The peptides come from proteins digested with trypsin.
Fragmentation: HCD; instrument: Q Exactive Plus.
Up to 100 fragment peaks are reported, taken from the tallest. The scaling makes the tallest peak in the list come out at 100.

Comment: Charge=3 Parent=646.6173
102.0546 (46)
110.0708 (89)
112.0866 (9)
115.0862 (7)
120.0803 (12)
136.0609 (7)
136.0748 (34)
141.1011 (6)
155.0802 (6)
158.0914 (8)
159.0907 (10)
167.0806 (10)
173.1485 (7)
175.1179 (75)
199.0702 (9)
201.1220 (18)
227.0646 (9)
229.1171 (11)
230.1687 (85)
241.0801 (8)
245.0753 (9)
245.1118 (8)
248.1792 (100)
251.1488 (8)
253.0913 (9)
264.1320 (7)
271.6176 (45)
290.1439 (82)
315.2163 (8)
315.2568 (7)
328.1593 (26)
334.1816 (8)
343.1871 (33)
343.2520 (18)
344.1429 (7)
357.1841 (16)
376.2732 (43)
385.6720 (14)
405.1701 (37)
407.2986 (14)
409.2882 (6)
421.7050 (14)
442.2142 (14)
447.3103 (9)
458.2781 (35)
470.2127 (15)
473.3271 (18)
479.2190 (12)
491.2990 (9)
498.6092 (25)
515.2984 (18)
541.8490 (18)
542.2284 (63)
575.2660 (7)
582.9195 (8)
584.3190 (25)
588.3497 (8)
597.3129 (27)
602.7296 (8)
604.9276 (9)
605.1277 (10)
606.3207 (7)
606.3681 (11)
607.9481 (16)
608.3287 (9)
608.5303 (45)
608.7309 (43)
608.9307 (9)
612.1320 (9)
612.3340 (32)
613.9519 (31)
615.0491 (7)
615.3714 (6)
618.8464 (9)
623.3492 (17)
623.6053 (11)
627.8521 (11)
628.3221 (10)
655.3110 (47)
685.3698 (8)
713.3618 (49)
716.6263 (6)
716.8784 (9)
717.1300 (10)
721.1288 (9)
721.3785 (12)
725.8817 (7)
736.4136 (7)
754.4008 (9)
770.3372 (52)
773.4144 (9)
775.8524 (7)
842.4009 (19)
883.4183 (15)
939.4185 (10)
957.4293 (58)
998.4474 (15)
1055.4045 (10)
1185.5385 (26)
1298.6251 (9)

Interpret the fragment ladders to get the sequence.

The uncharged mass of the precursor at m/z 646.6173 (3+) is 1936.830 Da.

The y series is read from the C-terminus and starts from water plus a proton (19.018):
y1 175.1179: +156.1001 = R
y2 290.1439: +115.0260 = D
y3 405.1701: +115.0262 = D
y4 542.2284: +137.0583 = H
y5 655.3110: +113.0826 = L/I
y6 770.3372: +115.0262 = D
y7 883.4183: +113.0811 = L/I
y8 998.4474: +115.0291 = D
Delta (MH+ - last y): 939.39 = residues left unassigned

b ions read from the N-terminal end; the starting point is a proton (1.007):
b1 343.2520: +342.2447 = L/I with the terminal +229.16
b2 458.2781: +115.0261 = D
b3 515.2984: +57.0203 = G
b ion 1055.4045: +540.1061 = residues left unassigned

Across the two ladders, b 515.2984 to the complement of y 998.4474: 425.10 = residues left unassigned

Sequence with mass gaps: (tmt)-LDG<425.10>DLDLHDDR. L stands for leucine or isoleucine, which have the same mass.

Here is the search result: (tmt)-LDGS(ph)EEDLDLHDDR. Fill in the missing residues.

S(ph)EE accounts for the 425.10 gap (calc. 425.084).
Peptide mass: 1936.825 Da (calculated).

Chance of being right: 99%
Peak annotations:
* 102.05 = imm. E
* 110.07 = imm. H
* 112.09 = imm. R-NH3
* 158.09 = y1-NH3
* 175.12 = y1
* 201.12 = int DL-CO
* 227.06 = int ED-H2O
* 229.12 = int DL
* 230.17 = cleaved tag
* 245.08 = int ED
* 251.15 = int LH
* 253.09 = int HD
* 271.62 = y4++
* 290.14 = y2
* 315.26 = a1
* 328.16 = y5++
* 343.25 = b1
* 344.14 = int DLD
* 385.67 = y6++
* 405.17 = y3
* 442.21 = y7++
* 458.28 = b2
* 515.30 = b3
* 542.23 = y4
* 584.32 = b4-H3PO4
* 613.95 = p-H3PO4+++
* 655.31 = y5
* 713.36 = b5-H3PO4
* 770.34 = y6
* 775.85 = b12-H3PO4++
* 842.40 = b6-H3PO4
* 883.42 = y7
* 957.43 = b7-H3PO4
* 998.45 = y8
* 1055.40 = b7
* 1185.54 = b9-H3PO4
* 1298.63 = b10-H3PO4